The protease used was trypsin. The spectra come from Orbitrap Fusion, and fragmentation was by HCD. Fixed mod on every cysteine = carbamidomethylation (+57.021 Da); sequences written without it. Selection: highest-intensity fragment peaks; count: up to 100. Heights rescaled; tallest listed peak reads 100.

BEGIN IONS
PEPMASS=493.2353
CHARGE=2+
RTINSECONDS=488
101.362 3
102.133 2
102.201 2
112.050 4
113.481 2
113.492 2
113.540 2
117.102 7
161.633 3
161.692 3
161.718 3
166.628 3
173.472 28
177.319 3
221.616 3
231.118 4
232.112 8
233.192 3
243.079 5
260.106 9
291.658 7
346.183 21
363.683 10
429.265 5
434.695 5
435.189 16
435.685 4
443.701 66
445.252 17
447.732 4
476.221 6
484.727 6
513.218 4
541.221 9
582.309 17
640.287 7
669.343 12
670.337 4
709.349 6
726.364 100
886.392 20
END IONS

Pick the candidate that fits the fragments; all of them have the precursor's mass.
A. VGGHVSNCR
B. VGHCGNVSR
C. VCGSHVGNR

Answer: C

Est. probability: 0.99
Annotation:
m/z 346.18: y3
m/z 445.25: y4
m/z 582.31: y5
m/z 291.66: y5++
m/z 669.34: y6
m/z 726.36: y7
m/z 363.68: y7++
m/z 886.39: y8
m/z 443.70: y8++
m/z 260.11: b2
m/z 541.22: b5
m/z 640.29: b6
m/z 434.70: y8-H2O++
m/z 435.19: y8-NH3++
m/z 232.11: a2